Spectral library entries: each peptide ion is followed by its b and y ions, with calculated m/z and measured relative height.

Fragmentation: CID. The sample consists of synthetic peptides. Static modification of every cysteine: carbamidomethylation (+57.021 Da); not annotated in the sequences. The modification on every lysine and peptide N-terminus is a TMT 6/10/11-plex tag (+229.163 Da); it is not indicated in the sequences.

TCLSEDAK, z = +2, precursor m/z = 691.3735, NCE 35
• pic 1051.53 / 130 <y7>
• pic 1006.47 / 60 <b7>
• pic 935.43 / 869 <b6>
• pic 891.50 / 90 <y6>
• pic 820.41 / 100 <b5>
• pic 778.41 / 170 <y5>
• pic 604.33 / 130 <b3>
• pic 562.34 / 130 <y3>
• pic 491.25 / 80 <b2>
• pic 447.31 / 999 <y2>
• pic 446.25 / 20 <y6^2>
• pic 376.28 / 120 <y1>
• pic 331.22 / 60 <b1>

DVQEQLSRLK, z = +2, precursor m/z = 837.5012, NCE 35
• pic 1329.81 / 120 <y9>
• pic 1298.73 / 100 <b9>
• pic 1230.74 / 70 <y8>
• pic 1185.64 / 100 <b8>
• pic 1102.68 / 70 <y7>
• pic 1029.54 / 20 <b7>
• pic 973.64 / 150 <y6>
• pic 942.51 / 50 <b6>
• pic 845.58 / 30 <y5>
• pic 732.49 / 90 <y4>
• pic 701.37 / 140 <b4>
• pic 665.41 / 999 <y9^2>
• pic 649.87 / 50 <b9^2>
• pic 645.46 / 50 <y3>
• pic 615.87 / 20 <y8^2>
• pic 593.32 / 70 <b8^2>
• pic 572.32 / 80 <b3>
• pic 551.84 / 20 <y7^2>
• pic 489.36 / 80 <y2>
• pic 487.32 / 40 <y6^2>
• pic 444.27 / 50 <b2>
• pic 376.28 / 440 <y1>
• pic 345.20 / 200 <b1>

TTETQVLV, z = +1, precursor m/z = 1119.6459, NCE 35
• pic 1002.57 / 929 <b7>
• pic 889.48 / 999 <b6>
• pic 790.41 / 549 <b5>
• pic 789.44 / 10 <y7>
• pic 662.36 / 100 <b4>
• pic 561.31 / 110 <b3>
• pic 432.27 / 20 <b2>

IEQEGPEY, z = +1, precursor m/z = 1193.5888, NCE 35
• pic 1012.51 / 919 <b7>
• pic 883.47 / 80 <b6>
• pic 851.34 / 20 <y7>
• pic 786.42 / 619 <b5>
• pic 729.40 / 999 <b4>
• pic 722.30 / 10 <y6>
• pic 600.36 / 430 <b3>
• pic 594.24 / 10 <y5>
• pic 472.30 / 370 <b2>
• pic 465.20 / 20 <y4>
• pic 408.18 / 20 <y3>
• pic 343.25 / 50 <b1>

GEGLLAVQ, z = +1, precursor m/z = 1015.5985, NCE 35
• pic 869.53 / 999 <b7>
• pic 770.46 / 899 <b6>
• pic 699.42 / 460 <b5>
• pic 586.34 / 270 <b4>
• pic 473.26 / 70 <b3>
• pic 416.23 / 60 <b2>

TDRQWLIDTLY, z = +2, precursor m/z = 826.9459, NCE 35
• pic 1358.73 / 20 <b9>
• pic 1322.67 / 30 <y10>
• pic 1257.68 / 20 <b8>
• pic 1207.65 / 50 <y9>
• pic 1142.65 / 50 <b7>
• pic 1029.57 / 50 <b6>
• pic 916.48 / 30 <b5>
• pic 737.41 / 150 <y6>
• pic 736.41 / 589 <b10^2>
• pic 730.40 / 20 <b4>
• pic 679.87 / 400 <b9^2>
• pic 629.34 / 999 <b8^2>
• pic 624.32 / 10 <y5>
• pic 602.35 / 20 <b3>
• pic 571.83 / 90 <b7^2>
• pic 515.29 / 50 <b6^2>
• pic 458.75 / 20 <b5^2>
• pic 446.24 / 80 <b2>
• pic 331.22 / 10 <b1>